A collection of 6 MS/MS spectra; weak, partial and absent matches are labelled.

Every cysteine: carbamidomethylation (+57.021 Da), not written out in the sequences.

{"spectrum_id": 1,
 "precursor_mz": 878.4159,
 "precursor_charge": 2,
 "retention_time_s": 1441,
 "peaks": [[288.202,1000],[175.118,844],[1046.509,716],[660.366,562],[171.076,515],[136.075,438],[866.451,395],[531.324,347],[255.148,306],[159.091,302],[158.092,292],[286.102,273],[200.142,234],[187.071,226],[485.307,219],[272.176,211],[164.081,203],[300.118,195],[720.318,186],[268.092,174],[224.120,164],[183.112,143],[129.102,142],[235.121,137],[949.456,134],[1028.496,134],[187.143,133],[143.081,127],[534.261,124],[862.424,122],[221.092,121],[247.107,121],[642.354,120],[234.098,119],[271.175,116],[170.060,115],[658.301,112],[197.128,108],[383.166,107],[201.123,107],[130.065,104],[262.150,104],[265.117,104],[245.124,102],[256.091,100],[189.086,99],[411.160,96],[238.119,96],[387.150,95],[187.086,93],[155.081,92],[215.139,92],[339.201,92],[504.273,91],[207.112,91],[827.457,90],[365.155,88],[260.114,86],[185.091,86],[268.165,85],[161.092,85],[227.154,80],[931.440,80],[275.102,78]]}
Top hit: WLN(+0.98)GTHPSSDEGIVSR, probability 0.90
PTMs: deamidation on N3; Chemical formula: C75H114N22O27; Monoisotopic mass: 1754.8224 Da; Protein match: Uromodulin (UMOD, P07911)
Annotation: {"158.09": "y1-NH3", "159.09": "Imm-W", "175.12": "y1", "245.12": "y2-NH3", "262.15": "y2", "272.18": "a2", "387.15": "int PSSD", "411.16": "int N(+0.98)GTH", "531.32": "y5", "642.35": "y6-H2O", "660.37": "y6", "720.32": "y14-NH3^2", "862.42": "y8", "931.44": "y9-H2O", "949.46": "y9", "1028.50": "y10-H2O", "1046.51": "y10"}

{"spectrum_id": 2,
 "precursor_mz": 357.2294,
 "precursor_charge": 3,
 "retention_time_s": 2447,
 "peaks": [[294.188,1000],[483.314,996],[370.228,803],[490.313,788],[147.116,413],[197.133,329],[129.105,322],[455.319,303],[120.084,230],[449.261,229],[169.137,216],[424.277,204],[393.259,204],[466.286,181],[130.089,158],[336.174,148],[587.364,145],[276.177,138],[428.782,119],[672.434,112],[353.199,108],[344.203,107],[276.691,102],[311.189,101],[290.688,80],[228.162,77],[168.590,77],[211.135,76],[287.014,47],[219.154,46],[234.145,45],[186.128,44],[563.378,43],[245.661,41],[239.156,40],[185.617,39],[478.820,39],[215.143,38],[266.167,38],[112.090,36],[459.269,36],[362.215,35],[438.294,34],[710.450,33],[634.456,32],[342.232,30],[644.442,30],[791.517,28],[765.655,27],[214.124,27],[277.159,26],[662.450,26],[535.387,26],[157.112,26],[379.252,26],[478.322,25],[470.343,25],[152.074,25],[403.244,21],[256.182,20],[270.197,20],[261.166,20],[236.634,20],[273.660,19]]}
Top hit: LQKLPPVFK, probability 0.60 or none of these, probability 0.40
Annotation: {"277.16": "y2-NH3", "587.36": "y5"}

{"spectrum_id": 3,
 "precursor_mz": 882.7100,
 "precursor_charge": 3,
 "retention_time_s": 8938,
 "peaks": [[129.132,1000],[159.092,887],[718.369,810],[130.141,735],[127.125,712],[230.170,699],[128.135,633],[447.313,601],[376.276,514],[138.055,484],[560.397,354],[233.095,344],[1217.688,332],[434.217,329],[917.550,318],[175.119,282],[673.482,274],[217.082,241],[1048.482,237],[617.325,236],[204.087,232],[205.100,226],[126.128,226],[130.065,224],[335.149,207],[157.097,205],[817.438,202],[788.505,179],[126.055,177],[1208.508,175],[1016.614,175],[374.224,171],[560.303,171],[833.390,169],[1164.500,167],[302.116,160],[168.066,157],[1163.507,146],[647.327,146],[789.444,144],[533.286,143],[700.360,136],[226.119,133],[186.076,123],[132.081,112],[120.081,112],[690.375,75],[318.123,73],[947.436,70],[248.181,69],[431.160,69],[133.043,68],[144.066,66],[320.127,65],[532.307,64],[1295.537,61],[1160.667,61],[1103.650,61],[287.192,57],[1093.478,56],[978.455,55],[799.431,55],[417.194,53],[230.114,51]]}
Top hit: RGSWGTVCDDYWDTNDANVVCR, probability 0.90
PTMs: only the fixed ones; Chemical formula: C110H160N34O39S2; Monoisotopic mass: 2645.1023 Da; Protein match: Scavenger receptor cysteine-rich domain-containing protein DMBT1 (DMBT1, Q9UGM3)
Annotation: {"133.04": "Imm-C(cam)", "159.09": "Imm-W", "175.12": "y1", "318.12": "y2-NH3", "335.15": "y2", "434.22": "y3", "533.29": "y4", "647.33": "y5", "718.37": "y6", "833.39": "y7", "947.44": "y8", "1048.48": "y9", "1163.51": "y10", "1164.50": "y10 13C"}

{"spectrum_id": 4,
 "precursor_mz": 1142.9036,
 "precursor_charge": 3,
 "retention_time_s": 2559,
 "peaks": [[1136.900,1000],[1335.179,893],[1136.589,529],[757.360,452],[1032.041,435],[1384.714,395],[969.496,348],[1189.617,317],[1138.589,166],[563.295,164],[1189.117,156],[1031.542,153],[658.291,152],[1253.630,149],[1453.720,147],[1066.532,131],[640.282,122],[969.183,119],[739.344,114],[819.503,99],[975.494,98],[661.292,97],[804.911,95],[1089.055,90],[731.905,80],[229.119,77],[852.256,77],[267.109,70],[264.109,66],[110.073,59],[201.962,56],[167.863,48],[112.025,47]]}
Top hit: EVYEHVYETVDISSSPEVRANATAKATVAAFA picked at isotope +1, probability 0.85 or none of these, probability 0.15
PTMs: none; Chemical formula: C151H233N39O52; Monoisotopic mass: 3424.6787 Da; Protein match: Protein lin-7 homolog C (LIN7C, Q9NUP9)
Annotation: {"110.07": "Imm-H", "229.12": "b2", "267.11": "int EH", "640.28": "b5-H2O", "658.29": "b5", "739.34": "b12^2", "757.36": "b6", "1031.54": "y21^2", "1032.04": "y21^2 13C", "1066.53": "y30^3", "1089.06": "y22^2", "1136.90": "p-NH3^3", "1138.59": "y23^2", "1189.12": "y24^2", "1189.62": "y13-NH3", "1253.63": "y25^2", "1335.18": "y26^2", "1384.71": "y27^2"}

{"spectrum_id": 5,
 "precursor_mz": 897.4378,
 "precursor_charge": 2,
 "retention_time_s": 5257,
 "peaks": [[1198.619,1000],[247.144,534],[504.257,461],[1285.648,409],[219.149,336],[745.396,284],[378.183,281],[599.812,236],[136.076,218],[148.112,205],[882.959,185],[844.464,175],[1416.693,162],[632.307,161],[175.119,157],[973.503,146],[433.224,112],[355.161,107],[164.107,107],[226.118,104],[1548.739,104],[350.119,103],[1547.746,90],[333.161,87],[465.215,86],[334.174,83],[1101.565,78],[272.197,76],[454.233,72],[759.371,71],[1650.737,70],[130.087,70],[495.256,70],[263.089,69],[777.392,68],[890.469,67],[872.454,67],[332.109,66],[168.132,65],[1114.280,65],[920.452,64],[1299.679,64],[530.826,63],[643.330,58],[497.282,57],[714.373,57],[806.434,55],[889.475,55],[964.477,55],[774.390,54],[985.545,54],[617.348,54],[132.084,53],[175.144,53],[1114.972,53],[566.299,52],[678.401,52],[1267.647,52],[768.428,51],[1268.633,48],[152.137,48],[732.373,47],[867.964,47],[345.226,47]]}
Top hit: FVMMSPQEVLQGGSQR, probability 0.99
PTMs: none; Chemical formula: C76H124N22O24S2; Monoisotopic mass: 1792.8600 Da; Protein match: Upstream stimulatory factor 1 (USF1, P22415)
Annotation: {"175.12": "y1", "219.15": "a2", "226.12": "int PQ", "247.14": "b2", "263.09": "int MM", "332.11": "int MMS-H2O", "350.12": "int MMS", "355.16": "int PQE", "378.18": "b3", "454.23": "int PQEV", "504.26": "y5", "599.81": "y11^2", "632.31": "y6", "643.33": "y12^2", "745.40": "y7", "844.46": "y8", "973.50": "y9", "1101.57": "y10", "1198.62": "y11", "1267.65": "y12-H2O", "1268.63": "y12-NH3", "1285.65": "y12", "1416.69": "y13", "1547.75": "y14", "1548.74": "y14 13C"}

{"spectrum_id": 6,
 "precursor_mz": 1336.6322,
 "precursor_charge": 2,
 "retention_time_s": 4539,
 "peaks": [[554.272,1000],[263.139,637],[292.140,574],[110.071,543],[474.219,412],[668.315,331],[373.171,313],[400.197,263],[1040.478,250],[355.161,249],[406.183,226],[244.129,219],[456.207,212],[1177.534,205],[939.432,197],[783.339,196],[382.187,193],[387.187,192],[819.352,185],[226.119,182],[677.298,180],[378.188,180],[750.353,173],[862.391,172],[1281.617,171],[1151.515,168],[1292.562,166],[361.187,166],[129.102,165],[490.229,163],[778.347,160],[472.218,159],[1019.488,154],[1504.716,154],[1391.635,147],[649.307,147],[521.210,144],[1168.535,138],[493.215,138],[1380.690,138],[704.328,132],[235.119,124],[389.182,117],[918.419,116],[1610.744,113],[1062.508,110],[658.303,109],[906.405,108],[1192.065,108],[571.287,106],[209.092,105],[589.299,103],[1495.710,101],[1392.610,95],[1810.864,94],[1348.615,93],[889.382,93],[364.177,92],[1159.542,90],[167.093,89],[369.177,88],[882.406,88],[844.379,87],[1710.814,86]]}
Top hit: DKETPSGFTVDDVIQTGVDNPGHPF, probability 0.99
PTMs: none; Chemical formula: C117H174N30O42; Monoisotopic mass: 2671.2402 Da; Protein match: Creatine kinase M-type (CKM, P06732)
Annotation: {"110.07": "Imm-H", "226.12": "b2-H2O", "235.12": "int HP", "244.13": "b2", "263.14": "y2", "292.14": "int PGH", "355.16": "b3-H2O", "373.17": "b3", "382.19": "y3-H2O", "389.18": "int PSGF", "400.20": "y3", "406.18": "int NPGH", "456.21": "b4-H2O", "474.22": "b4", "490.23": "int PSGFT", "554.27": "y5", "589.30": "int PSGFTV", "658.30": "b6", "668.32": "y6", "783.34": "y7", "844.38": "b8-H2O", "862.39": "b8", "882.41": "y8", "939.43": "y9", "1040.48": "y10", "1062.51": "b10", "1151.52": "y11-NH3", "1168.54": "y11", "1177.53": "b11", "1281.62": "y12", "1292.56": "b12", "1380.69": "y13", "1391.64": "b13", "1495.71": "y14", "1504.72": "b14", "1610.74": "y15", "1810.86": "y17"}

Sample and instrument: The sample comes from Homo sapiens. Fragmentation by HCD.